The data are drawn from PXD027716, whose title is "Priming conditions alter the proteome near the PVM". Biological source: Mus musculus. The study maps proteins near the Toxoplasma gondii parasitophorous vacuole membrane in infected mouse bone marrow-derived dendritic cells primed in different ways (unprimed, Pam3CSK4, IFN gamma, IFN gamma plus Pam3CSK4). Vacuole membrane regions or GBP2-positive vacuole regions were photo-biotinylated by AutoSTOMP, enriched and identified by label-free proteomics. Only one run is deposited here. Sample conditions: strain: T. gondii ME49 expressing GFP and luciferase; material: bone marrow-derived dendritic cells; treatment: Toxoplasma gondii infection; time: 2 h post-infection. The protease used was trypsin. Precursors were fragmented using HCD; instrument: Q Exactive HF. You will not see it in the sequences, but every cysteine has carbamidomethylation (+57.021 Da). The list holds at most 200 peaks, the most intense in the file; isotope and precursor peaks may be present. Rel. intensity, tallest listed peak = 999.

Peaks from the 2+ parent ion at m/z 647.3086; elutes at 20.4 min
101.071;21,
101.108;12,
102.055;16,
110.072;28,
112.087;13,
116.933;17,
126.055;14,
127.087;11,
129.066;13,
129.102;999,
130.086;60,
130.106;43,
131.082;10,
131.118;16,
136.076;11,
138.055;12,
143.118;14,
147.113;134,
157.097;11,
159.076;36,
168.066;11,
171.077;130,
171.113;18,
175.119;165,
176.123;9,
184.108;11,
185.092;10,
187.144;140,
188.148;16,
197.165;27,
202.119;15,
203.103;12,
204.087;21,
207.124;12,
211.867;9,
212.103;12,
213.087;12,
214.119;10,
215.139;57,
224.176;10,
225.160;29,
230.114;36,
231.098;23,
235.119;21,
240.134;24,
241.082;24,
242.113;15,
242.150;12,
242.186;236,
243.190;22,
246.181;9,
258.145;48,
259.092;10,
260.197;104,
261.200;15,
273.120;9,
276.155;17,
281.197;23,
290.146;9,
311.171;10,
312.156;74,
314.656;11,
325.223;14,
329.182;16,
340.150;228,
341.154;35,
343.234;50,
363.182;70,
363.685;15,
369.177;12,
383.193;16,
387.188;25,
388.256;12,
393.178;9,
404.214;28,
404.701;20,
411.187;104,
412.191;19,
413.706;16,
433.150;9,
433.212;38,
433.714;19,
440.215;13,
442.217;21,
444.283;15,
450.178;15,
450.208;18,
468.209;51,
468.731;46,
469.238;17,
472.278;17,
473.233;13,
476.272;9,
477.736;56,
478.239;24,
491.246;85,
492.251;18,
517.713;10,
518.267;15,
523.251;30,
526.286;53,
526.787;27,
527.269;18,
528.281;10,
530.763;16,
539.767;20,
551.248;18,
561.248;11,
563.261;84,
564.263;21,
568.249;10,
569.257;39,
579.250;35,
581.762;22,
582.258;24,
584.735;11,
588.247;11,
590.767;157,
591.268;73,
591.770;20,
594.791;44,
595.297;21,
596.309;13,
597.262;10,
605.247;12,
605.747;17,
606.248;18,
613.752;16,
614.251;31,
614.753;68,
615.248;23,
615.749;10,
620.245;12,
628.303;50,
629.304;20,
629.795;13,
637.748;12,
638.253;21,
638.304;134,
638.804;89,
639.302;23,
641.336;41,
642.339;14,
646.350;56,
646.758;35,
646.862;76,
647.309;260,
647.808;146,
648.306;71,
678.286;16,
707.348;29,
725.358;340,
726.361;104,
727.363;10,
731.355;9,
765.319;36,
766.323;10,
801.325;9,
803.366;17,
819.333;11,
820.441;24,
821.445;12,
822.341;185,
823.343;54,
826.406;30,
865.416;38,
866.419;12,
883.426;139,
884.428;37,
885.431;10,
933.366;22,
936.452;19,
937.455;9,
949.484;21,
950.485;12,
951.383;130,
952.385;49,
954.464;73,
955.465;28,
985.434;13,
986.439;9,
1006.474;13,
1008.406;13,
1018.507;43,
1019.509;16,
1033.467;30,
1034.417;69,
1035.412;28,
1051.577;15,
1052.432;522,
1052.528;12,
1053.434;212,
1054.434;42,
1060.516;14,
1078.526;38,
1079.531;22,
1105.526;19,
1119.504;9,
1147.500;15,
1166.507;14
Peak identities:
y(1): 147.113
y(2): 276.155
y(4): 404.214
y(5): 491.246
y(6): 628.303
y(6)^2: 314.656
y(7): 725.358
y(7)^2: 363.182
y(8): 826.406
y(8)^2: 413.706
y(9): 883.426
y(9)^2: 442.217
y(10): 954.464
y(10)^2: 477.736
y(11)^2: 527.269
b(2): 241.082
b(3): 340.150
b(4): 411.187
b(5): 468.209
b(6): 569.257
b(8): 803.366
b(12): 1147.500
y(1)-18: 129.102
y(1)-17: 130.086
y(2)-18: 258.145
y(3)-18: 329.182
y(4)-17: 387.188
y(5)-18: 473.233
y(7)-18: 707.348
y(8)-18^2: 404.701
y(9)-18: 865.416
y(9)-18^2: 433.212
y(10)-18: 936.452
y(10)-18^2: 468.731
y(11)-18^2: 518.267
b(4)-18: 393.178
b(6)-18: 551.248
a(2): 213.087
a(3): 312.156
a(4): 383.193
a(5): 440.215
a(12): 1119.504
precursor-18^2: 638.304
precursor^2: 647.309
internal-AGT-18: 212.103
internal-AGT: 230.114
internal-PHSGA: 450.208
internal-PHSGAE: 579.250
imm(Q): 101.071
imm(K): 101.108
imm(E): 102.055
imm(H): 110.072
y(1)-18 13C: 130.106
b(3) 13C: 341.154
y(7)^2 13C: 363.685
b(4) 13C: 412.191
y(9)-18^2 13C: 433.714
y(10)^2 13C: 478.239
y(5) 13C: 492.251
y(6) 13C: 629.304
precursor-18^2 13C: 638.804
precursor-18^2 13C2: 639.302
precursor^2 13C: 647.808
precursor^2 13C2: 648.306
y(7) 13C: 726.361
y(7) 13C2: 727.363
y(9)-18 13C: 866.419
y(9) 13C: 884.428
y(9) 13C2: 885.431
y(10)-18 13C: 937.455
y(10) 13C: 955.465
Suggested sequence: (-17.03)-QEVAGTPHSGAEK
Conf.: 99%
Not ruled out: -
Modified residues: cyclisation to pyroglutamate on the N-terminus
Molecular formula: C54H84N16O21
Error: +2.3 ppm
Share of listed intensity explained: 49%
Backbone bonds with an ion: 10 of 12
Organism: Mus musculus
Precursor neutral mass: 1292.603 Da
Stretches of unproven order: Q1-E2, G10-A11